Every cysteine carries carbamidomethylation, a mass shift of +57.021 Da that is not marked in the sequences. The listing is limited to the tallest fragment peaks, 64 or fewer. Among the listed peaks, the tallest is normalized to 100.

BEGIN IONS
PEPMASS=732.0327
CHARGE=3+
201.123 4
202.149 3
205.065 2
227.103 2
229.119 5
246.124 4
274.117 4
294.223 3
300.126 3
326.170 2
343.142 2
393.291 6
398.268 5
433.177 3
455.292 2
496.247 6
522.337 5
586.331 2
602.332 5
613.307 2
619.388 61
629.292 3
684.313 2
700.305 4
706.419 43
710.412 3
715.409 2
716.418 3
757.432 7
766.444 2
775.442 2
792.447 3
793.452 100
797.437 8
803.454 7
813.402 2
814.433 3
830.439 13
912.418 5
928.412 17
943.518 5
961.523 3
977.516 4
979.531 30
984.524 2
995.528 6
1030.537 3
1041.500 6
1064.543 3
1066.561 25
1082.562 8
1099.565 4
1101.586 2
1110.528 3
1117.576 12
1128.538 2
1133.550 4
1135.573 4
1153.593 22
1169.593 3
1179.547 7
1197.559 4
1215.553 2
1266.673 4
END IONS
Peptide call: KHEALM(ox)SDLSAYGSSIQ(deam)ALR
Assignment confidence: likely, 80%
Observed mass: 2193.076 Da
Interpreted peaks: 757.432: y7-H2O | 775.442: y7 | 813.402: b7 | 814.433: y8-H2O | 928.412: b8 | 977.516: y9-H2O | 995.528: y9 | 1041.500: b9 | 1064.543: b10-CH4SO | 1066.561: y10 | 1110.528: b10-H2O | 1128.538: b10 | 1135.573: y11-H2O | 1153.593: y11 | 1266.673: y12

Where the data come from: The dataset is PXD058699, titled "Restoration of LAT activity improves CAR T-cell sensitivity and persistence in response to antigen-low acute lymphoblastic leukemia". The material is from Homo sapiens. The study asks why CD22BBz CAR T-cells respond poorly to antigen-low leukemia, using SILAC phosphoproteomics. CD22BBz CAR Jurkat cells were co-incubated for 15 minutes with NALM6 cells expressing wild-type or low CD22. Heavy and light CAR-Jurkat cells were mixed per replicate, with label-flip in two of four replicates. Cleavage enzyme: trypsin. MS used: Q Exactive HF-X. Multiply charged fragments may be listed at their singly charged m/z, since the data were charge-deconvoluted.